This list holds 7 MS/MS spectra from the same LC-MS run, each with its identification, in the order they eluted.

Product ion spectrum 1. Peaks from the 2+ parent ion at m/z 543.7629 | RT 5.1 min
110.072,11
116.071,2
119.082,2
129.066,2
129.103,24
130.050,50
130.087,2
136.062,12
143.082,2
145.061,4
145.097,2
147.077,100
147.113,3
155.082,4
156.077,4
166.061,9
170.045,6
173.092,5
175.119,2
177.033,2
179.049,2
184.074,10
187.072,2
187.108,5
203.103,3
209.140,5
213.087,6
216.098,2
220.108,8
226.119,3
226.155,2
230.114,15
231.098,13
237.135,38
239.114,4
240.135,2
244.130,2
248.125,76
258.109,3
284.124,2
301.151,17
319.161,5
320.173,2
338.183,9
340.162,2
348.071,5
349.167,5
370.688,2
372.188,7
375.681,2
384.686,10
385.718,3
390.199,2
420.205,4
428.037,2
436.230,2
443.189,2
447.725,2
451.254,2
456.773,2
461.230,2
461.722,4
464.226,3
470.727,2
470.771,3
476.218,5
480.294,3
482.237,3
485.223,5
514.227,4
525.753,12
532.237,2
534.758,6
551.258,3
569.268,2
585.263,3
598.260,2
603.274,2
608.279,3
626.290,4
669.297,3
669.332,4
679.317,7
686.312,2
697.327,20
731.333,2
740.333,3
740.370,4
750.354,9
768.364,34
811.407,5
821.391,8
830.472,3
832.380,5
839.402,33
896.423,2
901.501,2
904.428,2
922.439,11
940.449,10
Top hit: VHTGSSGAAATQ
Match probability: 99%
Matched intensity: 76%
Cleavages seen: 9 of 11
Source protein: Fructose-bisphosphate aldolase B (Aldob, Q91Y97)
Order not fixed by the main ion series: V1-H2, G4-S5
Explained peaks: 147.077 -> y1 | 248.125 -> y2 | 130.050 -> y1-17 | 237.135 -> b2 | 768.364 -> b9 | 839.402 -> b10 | 697.327 -> b8 | 301.151 -> y3-18 | 230.114 -> y2-18 | 231.098 -> y2-17 | 110.072 -> imm(H) | 922.439 -> b11-18 | 940.449 -> b11 | 384.686 -> b9^2+ | 338.183 -> b3 | 750.354 -> b9-18 | 821.391 -> b10-18 | 372.188 -> y4-18 | 679.317 -> b8-18 | 534.758 -> parent-18^2+ | 832.380 -> y10-18 | 349.167 -> b8^2+ | 485.223 -> y11-18^2+ | 173.092 -> int AT | 811.407 -> a10 | 209.140 -> a2 | 319.161 -> y3 | 461.722 -> b11-18^2+ | 145.061 -> int GS | 239.114 -> int HT | 420.205 -> b10^2+ | 669.332 -> a8 | 155.082 -> int AT-18 | 740.370 -> a9 | 626.290 -> b7 | 226.119 -> int AAT-18 | 608.279 -> b7-18 | 551.258 -> b6-18 | 464.226 -> b5-18 | 482.237 -> b5 | 129.066 -> y1-18 | 470.727 -> b11^2+ | 731.333 -> y9-18 | 375.681 -> b9-18^2+ | 216.098 -> int SGA | 569.268 -> b6 | 244.130 -> int AAT | 320.173 -> b3-18 | 145.097 -> int AT-28 | 340.162 -> b8-18^2+ | 390.199 -> y4 | 143.082 -> int AA

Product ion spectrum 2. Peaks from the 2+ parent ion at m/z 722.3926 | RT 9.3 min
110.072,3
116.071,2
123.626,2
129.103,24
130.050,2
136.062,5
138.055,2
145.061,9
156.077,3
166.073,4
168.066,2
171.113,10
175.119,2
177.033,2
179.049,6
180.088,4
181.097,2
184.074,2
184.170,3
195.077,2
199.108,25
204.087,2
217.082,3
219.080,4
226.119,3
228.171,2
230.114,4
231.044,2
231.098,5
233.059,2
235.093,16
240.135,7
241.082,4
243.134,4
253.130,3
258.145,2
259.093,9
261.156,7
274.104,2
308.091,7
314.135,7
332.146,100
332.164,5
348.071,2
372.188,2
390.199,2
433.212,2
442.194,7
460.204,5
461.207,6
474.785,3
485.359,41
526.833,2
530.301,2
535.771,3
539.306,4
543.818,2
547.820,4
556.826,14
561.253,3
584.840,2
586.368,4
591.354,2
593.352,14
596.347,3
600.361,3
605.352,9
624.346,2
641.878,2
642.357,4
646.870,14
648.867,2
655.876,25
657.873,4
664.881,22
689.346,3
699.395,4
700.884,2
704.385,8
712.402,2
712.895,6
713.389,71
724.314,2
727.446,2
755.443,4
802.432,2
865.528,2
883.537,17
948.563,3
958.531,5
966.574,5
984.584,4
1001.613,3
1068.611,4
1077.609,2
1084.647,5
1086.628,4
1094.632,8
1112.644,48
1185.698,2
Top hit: EEVKRLKTQPTD
Match probability: 99%
Matched intensity: 66%
Cleavages seen: 11 of 11
Source protein: Acyl-CoA-binding protein (Dbi, P31786)
Order not fixed by the main ion series: none
Explained peaks: 332.146 -> y3 | 713.389 -> parent-18^2+ | 1112.644 -> b9 | 199.108 -> int PT | 655.876 -> b11^2+ | 883.537 -> b7 | 235.093 -> y2 | 593.352 -> y10^2+ | 556.826 -> b9^2+ | 646.870 -> b11-18^2+ | 171.113 -> int PT-28 | 259.093 -> b2 | 605.352 -> b10^2+ | 1094.632 -> b9-18 | 314.135 -> y3-18 | 442.194 -> y4-18 | 966.574 -> b8-18 | 1084.647 -> a9 | 460.204 -> y4 | 958.531 -> y8 | 231.098 -> a2 | 1068.611 -> y9-18 | 984.584 -> b8 | 241.082 -> b2-18 | 642.357 -> b5 | 657.873 -> y11^2+ | 547.820 -> b9-18^2+ | 1086.628 -> y9 | 230.114 -> int TQ | 755.443 -> b6 | 689.346 -> y6 | 217.082 -> y2-18 | 596.347 -> b10-18^2+ | 561.253 -> y5 | 226.119 -> int QP | 865.528 -> b7-18 | 802.432 -> y7 | 181.097 -> int PT-18 | 1185.698 -> y10 | 648.867 -> y11-18^2+ | 228.171 -> int VK | 543.818 -> y9^2+ | 584.840 -> y10-17^2+ | 624.346 -> b5-18 | 727.446 -> a6

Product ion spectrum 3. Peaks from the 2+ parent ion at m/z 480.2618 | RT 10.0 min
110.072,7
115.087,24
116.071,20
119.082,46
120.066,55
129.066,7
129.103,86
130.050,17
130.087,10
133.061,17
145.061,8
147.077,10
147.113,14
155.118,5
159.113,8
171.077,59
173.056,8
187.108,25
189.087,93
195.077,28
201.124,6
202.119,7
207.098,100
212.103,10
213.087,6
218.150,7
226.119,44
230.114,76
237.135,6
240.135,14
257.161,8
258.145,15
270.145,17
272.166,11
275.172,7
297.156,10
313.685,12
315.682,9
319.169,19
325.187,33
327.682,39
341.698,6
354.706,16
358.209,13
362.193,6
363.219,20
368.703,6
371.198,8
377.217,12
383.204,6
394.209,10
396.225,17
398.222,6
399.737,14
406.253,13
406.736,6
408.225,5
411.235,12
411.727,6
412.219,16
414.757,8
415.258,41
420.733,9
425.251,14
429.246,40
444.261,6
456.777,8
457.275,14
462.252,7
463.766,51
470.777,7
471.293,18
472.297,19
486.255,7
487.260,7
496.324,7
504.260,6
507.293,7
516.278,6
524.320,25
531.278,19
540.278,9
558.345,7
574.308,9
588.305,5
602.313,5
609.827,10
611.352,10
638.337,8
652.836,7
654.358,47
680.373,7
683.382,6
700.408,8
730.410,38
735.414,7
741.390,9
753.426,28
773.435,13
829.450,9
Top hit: TQKAPQVST
Match probability: 99%
Matched intensity: 42%
Cleavages seen: 6 of 8
Source protein: Albumin (Alb, P07724)
Order not fixed by the main ion series: T1-Q2, P5-Q6
Explained peaks: 207.098 -> y2 | 189.087 -> y2-18 | 230.114 -> b2 | 120.066 -> y1 | 654.358 -> b6 | 429.246 -> b4 | 327.682 -> b6^2+ | 730.410 -> y7 | 325.187 -> int PQV | 753.426 -> b7 | 319.169 -> b6-17^2+ | 531.278 -> y5 | 396.225 -> int APQV | 412.219 -> b4-17 | 425.251 -> int QKAP | 358.209 -> b3 | 377.217 -> b7^2+ | 411.235 -> b4-18 | 212.103 -> b2-18 | 297.156 -> int APQ | 420.733 -> b8^2+ | 202.119 -> a2 | 735.414 -> b7-18 | 411.727 -> b8-18^2+ | 213.087 -> b2-17 | 368.703 -> b7-17^2+ | 602.313 -> y6

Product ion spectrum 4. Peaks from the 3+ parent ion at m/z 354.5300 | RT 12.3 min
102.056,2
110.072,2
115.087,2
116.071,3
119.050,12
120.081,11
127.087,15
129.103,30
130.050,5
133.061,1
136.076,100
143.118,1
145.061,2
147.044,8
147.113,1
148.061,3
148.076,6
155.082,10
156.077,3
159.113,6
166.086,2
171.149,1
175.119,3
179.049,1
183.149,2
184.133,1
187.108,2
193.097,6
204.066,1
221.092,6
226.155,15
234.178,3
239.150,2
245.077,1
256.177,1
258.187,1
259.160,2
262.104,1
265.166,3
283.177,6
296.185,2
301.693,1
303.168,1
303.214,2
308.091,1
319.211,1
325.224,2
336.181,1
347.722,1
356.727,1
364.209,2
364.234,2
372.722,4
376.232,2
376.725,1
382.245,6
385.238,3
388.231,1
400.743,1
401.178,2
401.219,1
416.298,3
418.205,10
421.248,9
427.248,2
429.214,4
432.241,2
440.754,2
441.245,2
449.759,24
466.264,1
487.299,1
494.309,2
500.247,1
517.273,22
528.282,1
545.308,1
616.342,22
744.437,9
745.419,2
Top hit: YGPKVVRNE
Match probability: 99%
Matched intensity: 66%
Cleavages seen: 8 of 8
Source protein: Fatty acid-binding protein, liver (Fabp1, P12710)
Order not fixed by the main ion series: none
Explained peaks: 136.076 -> imm(Y) | 449.759 -> y8^2+ | 517.273 -> y4 | 616.342 -> y5 | 127.087 -> int GP-28 | 226.155 -> int PK | 155.082 -> int GP | 418.205 -> y3 | 421.248 -> y7^2+ | 744.437 -> y6 | 283.177 -> int GPK | 193.097 -> a2 | 382.245 -> int GPKV | 221.092 -> b2 | 130.050 -> y1-18 | 372.722 -> y6^2+ | 429.214 -> b4-17 | 148.061 -> y1 | 364.209 -> y6-17^2+ | 102.056 -> imm(E) | 441.245 -> y8-17^2+ | 401.178 -> y3-17 | 440.754 -> y8-18^2+ | 325.224 -> int PKV | 262.104 -> y2 | 400.743 -> b7^2+ | 500.247 -> y4-17 | 528.282 -> b5-17 | 245.077 -> y2-17 | 545.308 -> b5 | 256.177 -> int VR

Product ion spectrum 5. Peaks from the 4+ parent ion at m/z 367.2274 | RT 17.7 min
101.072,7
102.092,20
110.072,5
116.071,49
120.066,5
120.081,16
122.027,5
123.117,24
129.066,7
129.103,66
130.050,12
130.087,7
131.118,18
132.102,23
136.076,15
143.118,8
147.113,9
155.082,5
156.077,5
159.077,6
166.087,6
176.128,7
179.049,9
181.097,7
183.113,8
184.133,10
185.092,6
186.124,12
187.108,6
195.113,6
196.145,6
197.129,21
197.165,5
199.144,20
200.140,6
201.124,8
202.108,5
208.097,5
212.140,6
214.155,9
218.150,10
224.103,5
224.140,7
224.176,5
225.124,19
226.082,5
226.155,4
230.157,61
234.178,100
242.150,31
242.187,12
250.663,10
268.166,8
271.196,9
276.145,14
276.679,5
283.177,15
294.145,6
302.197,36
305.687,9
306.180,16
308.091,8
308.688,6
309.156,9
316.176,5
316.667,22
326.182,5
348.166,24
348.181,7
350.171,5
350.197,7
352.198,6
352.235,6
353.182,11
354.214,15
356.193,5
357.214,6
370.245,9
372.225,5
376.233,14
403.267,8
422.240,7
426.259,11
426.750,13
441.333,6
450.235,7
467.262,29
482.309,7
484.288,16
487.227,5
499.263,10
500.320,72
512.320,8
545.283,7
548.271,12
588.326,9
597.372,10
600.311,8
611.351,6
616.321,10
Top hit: KLQNLQLQPGKAK
Match probability: 99%
Matched intensity: 30%
Cleavages seen: 8 of 12
Source protein: Sterol carrier protein 2 (Scp2, P32020)
Order not fixed by the main ion series: K1-L2, Q6-Q8, G10-K11
Explained peaks: 500.320 -> y5 | 129.103 -> y1-18 | 242.150 -> y5-17^2+ | 467.262 -> b4-17 | 306.180 -> y6-17^2+ | 484.288 -> b4 | 354.214 -> b6-18^2+ | 283.177 -> int PGK | 426.750 -> y8-17^2+ | 242.187 -> b2 | 250.663 -> y5^2+ | 597.372 -> b5 | 218.150 -> y2 | 147.113 -> y1 | 370.245 -> b3 | 201.124 -> y2-17 | 403.267 -> y4 | 101.072 -> imm(Q) | 130.087 -> y1-17 | 611.351 -> y6-17 | 200.140 -> y2-18 | 352.235 -> b3-18 | 224.176 -> b2-18 | 356.193 -> int LQN

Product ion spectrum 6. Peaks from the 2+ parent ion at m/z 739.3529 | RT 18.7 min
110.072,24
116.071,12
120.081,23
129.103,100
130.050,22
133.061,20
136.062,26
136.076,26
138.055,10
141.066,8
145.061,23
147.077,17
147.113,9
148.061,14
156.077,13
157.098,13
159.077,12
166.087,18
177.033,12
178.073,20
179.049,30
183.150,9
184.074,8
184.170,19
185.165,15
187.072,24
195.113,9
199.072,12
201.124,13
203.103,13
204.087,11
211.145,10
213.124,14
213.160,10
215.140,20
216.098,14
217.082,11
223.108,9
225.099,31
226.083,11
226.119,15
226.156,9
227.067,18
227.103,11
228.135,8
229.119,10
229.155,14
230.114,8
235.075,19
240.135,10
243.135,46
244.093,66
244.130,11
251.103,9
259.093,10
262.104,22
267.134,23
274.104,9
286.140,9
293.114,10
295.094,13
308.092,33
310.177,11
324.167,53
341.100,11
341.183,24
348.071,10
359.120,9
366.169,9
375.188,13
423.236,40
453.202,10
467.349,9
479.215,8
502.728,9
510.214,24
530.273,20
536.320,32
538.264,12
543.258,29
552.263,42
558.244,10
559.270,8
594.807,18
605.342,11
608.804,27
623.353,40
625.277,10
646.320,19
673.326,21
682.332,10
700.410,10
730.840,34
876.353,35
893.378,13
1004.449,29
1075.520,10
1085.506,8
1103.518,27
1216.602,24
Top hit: ADESERGMKVIEN
Match probability: 98%
Matched intensity: 26%
Cleavages seen: 6 of 12
Order not fixed by the main ion series: A1-D2, E3-M8
Explained peaks: 244.093 -> y2-18 | 552.263 -> b10^2+ | 876.353 -> b8 | 730.840 -> parent-17^2+ | 543.258 -> b10-18^2+ | 1004.449 -> b9 | 608.804 -> b11^2+ | 1103.518 -> b10 | 1216.602 -> b11 | 187.072 -> b2 | 262.104 -> y2 | 673.326 -> b12^2+ | 133.061 -> y1 | 646.320 -> y11^2+ | 375.188 -> y3 | 159.077 -> a2 | 1075.520 -> a10 | 502.728 -> b9^2+ | 1085.506 -> b10-18

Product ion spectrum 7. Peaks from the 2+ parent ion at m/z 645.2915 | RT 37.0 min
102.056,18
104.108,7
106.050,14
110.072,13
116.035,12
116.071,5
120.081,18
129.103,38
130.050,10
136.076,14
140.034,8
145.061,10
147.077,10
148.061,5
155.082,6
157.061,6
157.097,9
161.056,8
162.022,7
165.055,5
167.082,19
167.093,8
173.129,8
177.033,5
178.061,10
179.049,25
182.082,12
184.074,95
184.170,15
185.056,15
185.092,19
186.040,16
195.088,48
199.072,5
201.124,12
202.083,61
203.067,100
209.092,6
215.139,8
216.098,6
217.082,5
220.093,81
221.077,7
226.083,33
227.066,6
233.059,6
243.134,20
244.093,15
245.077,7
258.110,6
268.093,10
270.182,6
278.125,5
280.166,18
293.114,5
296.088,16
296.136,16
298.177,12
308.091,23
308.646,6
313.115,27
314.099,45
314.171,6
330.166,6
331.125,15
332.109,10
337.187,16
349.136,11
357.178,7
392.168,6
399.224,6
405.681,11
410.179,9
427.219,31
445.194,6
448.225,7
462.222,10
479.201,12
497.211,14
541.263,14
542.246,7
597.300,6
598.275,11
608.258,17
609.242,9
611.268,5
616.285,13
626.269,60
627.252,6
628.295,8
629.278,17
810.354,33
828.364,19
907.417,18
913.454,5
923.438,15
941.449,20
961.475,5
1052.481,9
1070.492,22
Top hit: GHTNSFPSLENS
Match probability: 99%
Matched intensity: 59%
Cleavages seen: 8 of 11
Source protein: Very long chain fatty acid elongase 5 (Elovl5, Q8BHI7)
Order not fixed by the main ion series: G1-H2, F6-S8
Explained peaks: 203.067 -> y2-17 | 220.093 -> y2 | 202.083 -> y2-18 | 626.269 -> b6-18 | 195.088 -> b2 | 810.354 -> b8-18 | 226.083 -> int EN-18 | 427.219 -> int PSLE | 1070.492 -> b10 | 243.134 -> int LE | 941.449 -> b9 | 167.082 -> int PS-18 | 185.092 -> int PS | 828.364 -> b8 | 120.081 -> imm(F) | 280.166 -> int PSL-18 | 102.056 -> imm(E) | 629.278 -> y6-17 | 296.136 -> b3 | 244.093 -> int EN | 923.438 -> b9-18 | 331.125 -> y3-18 | 497.211 -> b5 | 106.050 -> y1 | 541.263 -> int PSLEN | 110.072 -> imm(H) | 201.124 -> int SL | 479.201 -> b5-18 | 298.177 -> int PSL | 349.136 -> y3 | 405.681 -> b8-18^2+ | 462.222 -> y4 | 332.109 -> y3-17 | 1052.481 -> b10-18 | 410.179 -> b4 | 157.097 -> int PS-28 | 173.129 -> int SL-28 | 167.093 -> a2 | 215.139 -> int LE-28 | 628.295 -> y6-18 | 357.178 -> int LEN | 445.194 -> y4-17 | 627.252 -> b6-17 | 216.098 -> int TN | 392.168 -> b4-18 | 330.166 -> int SLE | 278.125 -> b3-18 | 913.454 -> a9

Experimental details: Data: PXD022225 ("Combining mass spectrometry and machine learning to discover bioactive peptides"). organism=Mus musculus. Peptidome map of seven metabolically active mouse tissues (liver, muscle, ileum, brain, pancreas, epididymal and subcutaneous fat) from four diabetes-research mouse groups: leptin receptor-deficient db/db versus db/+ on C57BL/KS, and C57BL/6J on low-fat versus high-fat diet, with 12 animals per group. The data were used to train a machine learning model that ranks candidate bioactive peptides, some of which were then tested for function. Sample preparation did not include digestion with a protease. Acquired with HCD fragmentation.